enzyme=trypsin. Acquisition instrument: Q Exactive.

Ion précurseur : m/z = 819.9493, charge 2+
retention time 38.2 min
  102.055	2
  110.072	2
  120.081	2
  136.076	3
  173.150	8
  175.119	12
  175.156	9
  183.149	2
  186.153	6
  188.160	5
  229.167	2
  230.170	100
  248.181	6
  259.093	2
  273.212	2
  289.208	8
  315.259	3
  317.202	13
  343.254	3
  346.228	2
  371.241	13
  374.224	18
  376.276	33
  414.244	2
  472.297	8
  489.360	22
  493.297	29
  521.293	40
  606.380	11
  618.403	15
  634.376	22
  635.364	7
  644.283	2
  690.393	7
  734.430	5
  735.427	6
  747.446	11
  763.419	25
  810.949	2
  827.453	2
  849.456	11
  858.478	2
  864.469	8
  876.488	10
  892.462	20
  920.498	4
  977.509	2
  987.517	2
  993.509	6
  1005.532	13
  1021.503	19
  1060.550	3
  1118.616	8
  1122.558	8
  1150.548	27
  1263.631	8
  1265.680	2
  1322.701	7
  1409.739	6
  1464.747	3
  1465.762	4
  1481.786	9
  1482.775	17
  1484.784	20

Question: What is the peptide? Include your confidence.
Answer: [+229.1629]-SGFIEEEELK[+229.1629]
ID confidence: very strong

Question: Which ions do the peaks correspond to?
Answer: 102.055 [imm(E)]; 120.081 [imm(F)]; 230.170 [tag ion]; 259.093 [internal-EE]; 289.208 [a1]; 317.202 [b1]; 346.228 [a2]; 374.224 [b2]; 376.276 [y1]; 489.360 [y2]; 493.297 [a3]; 521.293 [b3]; 606.380 [a4]; 618.403 [y3]; 634.376 [b4]; 735.427 [a5]; 747.446 [y4]; 763.419 [b5]; 810.949 [precursor-H2O++]; 858.478 [y5-H2O]; 864.469 [a6]; 876.488 [y5]; 892.462 [b6]; 987.517 [y6-H2O]; 993.509 [a7]; 1005.532 [y6]; 1021.503 [b7]; 1118.616 [y7]; 1122.558 [a8]; 1150.548 [b8]; 1263.631 [b9]; 1265.680 [y8]; 1322.701 [y9]

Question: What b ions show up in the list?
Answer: b1, b2, b3, b4, b5, b6, b7, b8 and b9.

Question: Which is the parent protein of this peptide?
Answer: Parvalbumin-7 (pvalb7, Q804W2), residues 56 to 65 (other genes whose proteins hold it: 3).

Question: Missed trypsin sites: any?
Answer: The peptide contains none.